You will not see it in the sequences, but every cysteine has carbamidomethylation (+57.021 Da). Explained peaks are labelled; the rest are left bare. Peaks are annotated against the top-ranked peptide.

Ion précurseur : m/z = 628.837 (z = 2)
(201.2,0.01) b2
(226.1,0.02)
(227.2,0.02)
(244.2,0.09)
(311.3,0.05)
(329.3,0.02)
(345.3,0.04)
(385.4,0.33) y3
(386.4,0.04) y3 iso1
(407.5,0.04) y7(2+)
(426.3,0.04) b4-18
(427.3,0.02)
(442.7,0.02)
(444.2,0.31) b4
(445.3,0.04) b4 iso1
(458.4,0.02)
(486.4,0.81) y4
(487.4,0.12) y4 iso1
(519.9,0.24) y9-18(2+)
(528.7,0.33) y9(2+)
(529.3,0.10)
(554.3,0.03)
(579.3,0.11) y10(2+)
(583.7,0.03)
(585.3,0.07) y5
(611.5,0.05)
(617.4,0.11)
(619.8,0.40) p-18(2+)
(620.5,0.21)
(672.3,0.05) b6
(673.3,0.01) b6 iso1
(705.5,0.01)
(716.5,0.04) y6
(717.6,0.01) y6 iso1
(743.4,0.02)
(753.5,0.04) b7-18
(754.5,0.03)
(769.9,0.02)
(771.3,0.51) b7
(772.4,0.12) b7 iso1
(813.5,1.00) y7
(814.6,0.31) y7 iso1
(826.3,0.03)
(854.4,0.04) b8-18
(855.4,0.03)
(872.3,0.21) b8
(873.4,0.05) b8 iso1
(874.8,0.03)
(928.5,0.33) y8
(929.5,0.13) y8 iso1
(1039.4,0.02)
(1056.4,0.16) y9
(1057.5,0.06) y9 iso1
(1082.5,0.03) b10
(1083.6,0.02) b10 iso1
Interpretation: VTQDPMVTPLR
Certainty: 99%
Not ruled out: none close
Mods: none | Molecular formula: C54H93N15O17S | Intensity explained: 86% | Backbone bonds with an ion: 9 of 10 | Observed mass: 1255.659 Da

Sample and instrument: Organisms in this study: Synechococcus sp. and Picosynechococcus sp. PCC 7002. Sample conditions: strain: PCC 7002; material: cells; medium: A+ medium, 37 °C, continuous light; treatment: biotin-phenol 2.5 mM 30 min then H2O2 10 mM 1 min (APEX2 labelling); extract: streptavidin enrichment of biotinylated proteins, on-bead trypsin digest. Digestion enzyme: trypsin. Data were collected on Q Exactive HF-X. Low-resolution MS/MS; allow 0.5 m/z on fragment masses.